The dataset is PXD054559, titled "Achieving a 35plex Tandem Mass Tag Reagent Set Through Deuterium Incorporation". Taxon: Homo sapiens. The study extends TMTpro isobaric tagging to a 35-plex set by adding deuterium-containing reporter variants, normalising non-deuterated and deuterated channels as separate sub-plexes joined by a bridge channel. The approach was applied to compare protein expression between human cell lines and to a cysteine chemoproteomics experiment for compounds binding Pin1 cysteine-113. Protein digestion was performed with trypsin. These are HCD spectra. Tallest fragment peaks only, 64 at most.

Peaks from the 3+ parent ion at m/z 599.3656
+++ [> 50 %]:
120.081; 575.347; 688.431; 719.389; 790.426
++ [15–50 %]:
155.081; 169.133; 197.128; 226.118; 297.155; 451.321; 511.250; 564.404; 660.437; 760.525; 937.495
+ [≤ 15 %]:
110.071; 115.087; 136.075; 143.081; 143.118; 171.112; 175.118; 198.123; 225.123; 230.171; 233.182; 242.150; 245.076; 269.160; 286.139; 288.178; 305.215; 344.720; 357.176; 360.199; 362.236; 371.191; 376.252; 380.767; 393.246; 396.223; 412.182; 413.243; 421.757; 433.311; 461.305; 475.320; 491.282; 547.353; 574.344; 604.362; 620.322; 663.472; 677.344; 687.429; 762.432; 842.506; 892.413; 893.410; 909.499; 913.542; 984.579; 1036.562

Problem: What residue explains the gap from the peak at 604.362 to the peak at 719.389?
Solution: gap=115.027; residue=aspartate (D); residue mass=115.027

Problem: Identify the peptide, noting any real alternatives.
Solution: (+304.21)-AVEDAFVPVIK(+304.21)
Confidence: firm

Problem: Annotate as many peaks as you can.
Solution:
imm F: 120.081
whole tag: 305.215
b1: 376.252
y4++: 380.767
y1-H2O: 433.311
y1: 451.321
b2: 475.320
y2: 564.404
b3: 604.362
y3: 663.472
b4: 719.389
y4: 760.525
a5: 762.432
b5: 790.426
a6: 909.499
b6: 937.495
b7: 1036.562

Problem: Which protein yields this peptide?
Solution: Poly(A) polymerase gamma (PAPOLG, Q9BWT3), residues 147 to 157.

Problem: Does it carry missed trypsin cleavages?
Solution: No missed cleavages.

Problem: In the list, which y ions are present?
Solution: y1, y2, y3 and y4.

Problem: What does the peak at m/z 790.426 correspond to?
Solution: Peak m/z 790.426 -> b5: the first 5 residues (AVEDA), charge 1+.